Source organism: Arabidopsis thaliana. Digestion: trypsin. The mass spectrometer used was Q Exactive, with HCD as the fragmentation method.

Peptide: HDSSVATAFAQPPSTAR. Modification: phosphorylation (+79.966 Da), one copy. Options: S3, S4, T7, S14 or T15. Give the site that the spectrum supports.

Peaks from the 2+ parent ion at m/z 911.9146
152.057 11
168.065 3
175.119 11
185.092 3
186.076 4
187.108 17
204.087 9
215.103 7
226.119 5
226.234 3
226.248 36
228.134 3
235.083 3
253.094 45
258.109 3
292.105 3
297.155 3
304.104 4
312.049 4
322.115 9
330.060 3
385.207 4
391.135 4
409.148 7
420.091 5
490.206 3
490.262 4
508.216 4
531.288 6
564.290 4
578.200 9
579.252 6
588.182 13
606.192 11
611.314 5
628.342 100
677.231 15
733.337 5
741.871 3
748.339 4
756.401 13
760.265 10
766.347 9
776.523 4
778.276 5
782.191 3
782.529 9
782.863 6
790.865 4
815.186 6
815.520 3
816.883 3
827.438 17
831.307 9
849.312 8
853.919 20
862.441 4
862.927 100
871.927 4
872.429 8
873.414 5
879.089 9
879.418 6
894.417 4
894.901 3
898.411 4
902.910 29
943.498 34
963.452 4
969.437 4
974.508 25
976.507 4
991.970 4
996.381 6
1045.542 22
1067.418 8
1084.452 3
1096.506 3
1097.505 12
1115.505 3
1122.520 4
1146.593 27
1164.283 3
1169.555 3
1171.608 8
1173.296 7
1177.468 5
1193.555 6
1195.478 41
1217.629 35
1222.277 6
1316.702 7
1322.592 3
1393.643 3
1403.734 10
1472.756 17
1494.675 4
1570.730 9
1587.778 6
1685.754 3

Localization to S3 is in line with b3 at 420.091 and y14 at 1403.734; localization to S4 is not. It is S3, and not T7, that fits b6 at 677.231, y11 at 1146.593 and y12 at 1217.629. The evidence from y6 at 628.342, b11 at 1195.478 and y12 at 1217.629 fits S3 and not S14. The site of modification is S3; the peptide is HDS(ph)SVATAFAQPPSTAR.

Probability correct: 0.98
Annotation:
| m/z | ion |
|---|---|
| 628.342 | y6 |
| 862.927 | precursor-H3PO4++ |
| 253.094 | b2 |
| 1195.478 | b11 |
| 1217.629 | y12 |
| 902.910 | precursor-H2O++ |
| 1146.593 | y11 |
| 974.508 | y9 |
| 1045.542 | y10 |
| 187.108 | internal SV |
| 1472.756 | y15-H3PO4 |
| 827.438 | y8 |
| 677.231 | b6 |
| 756.401 | y7 |
| 588.182 | b5-H2O |
| 1097.505 | b11-H3PO4 |
| 175.119 | y1 |
| 606.192 | b5 |
| 760.265 | b7-H2O |
| 1403.734 | y14 |
| 322.115 | b3-H3PO4 |
| 578.200 | a5 |
| 831.307 | b8-H2O |
| 1570.730 | y15 |
| 849.312 | b8 |
| 1067.418 | b10 |
| 1316.702 | y13 |
| 409.148 | b4-H3PO4 |
| 579.252 | b6-H3PO4 |
| 996.381 | b9 |
| 1587.778 | y16-H3PO4 |
| 531.288 | y5 |
| 611.314 | y6-NH3 |
| 1177.468 | b11-H2O |
| 226.119 | internal QP |
| 420.091 | b3 |
| 778.276 | b7 |
| 969.437 | b10-H3PO4 |
| 898.411 | b9-H3PO4 |
| 508.216 | b5-H3PO4 |
| 185.092 | internal PS |
| 297.155 | internal AQP |
| 235.083 | b2-H2O |
| 1685.754 | y16 |